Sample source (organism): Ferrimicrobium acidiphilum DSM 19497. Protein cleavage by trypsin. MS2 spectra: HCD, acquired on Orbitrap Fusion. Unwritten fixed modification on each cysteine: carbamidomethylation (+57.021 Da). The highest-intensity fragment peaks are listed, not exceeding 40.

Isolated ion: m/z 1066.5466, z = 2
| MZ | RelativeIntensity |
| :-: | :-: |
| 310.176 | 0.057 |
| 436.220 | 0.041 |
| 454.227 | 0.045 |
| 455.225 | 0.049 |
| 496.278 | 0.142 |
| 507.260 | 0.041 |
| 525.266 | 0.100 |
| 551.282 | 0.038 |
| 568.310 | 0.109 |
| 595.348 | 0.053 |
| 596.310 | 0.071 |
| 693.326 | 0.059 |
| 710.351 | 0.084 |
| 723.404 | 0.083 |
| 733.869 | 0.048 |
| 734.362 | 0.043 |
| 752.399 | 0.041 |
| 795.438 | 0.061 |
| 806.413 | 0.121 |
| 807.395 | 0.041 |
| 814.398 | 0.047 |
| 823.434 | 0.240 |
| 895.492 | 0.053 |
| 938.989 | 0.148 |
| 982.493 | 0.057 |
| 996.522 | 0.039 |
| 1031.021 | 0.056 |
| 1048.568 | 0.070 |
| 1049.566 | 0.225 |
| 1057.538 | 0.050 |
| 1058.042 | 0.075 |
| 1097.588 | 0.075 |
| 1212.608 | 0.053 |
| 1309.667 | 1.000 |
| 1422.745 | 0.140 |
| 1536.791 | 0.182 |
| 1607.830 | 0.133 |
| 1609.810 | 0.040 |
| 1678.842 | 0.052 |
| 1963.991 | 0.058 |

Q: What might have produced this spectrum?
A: APSPTAANLPDTTTAGAVSVYK, probability 0.99

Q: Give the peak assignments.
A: 310.176 y2, 496.278 y4, 595.348 y5, 723.404 y7, 895.492 y9, 996.522 y10, 1097.588 y11, 1212.608 y12, 1309.667 y13, 1422.745 y14, 1536.791 y15, 1607.830 y16, 1678.842 y17, 938.989 y19++, 1963.991 y20, 982.493 y20++, 1031.021 y21++, 454.227 b5, 525.266 b6, 596.310 b7, 710.351 b8, 823.434 b9, 436.220 b5-H2O, 507.260 b6-H2O, 693.326 b8-NH3, 806.413 b9-NH3, 568.310 a7, 795.438 a9, 1057.538 parent-H2O++, 1058.042 parent-NH3++, 455.225 internal PTAAN

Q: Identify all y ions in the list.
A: y2, y4, y5, y7, y9, y10, y11, y12, y13, y14, y15, y16, y17, y19, y20 and y21.

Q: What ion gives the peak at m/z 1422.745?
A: The ion observed at m/z 1422.745 is y14. It represents the last 14 residues (LPDTTTAGAVSVYK), charge 1+.

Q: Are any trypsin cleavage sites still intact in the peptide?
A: Missed sites: 0.

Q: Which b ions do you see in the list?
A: b5, b6, b7, b8 and b9.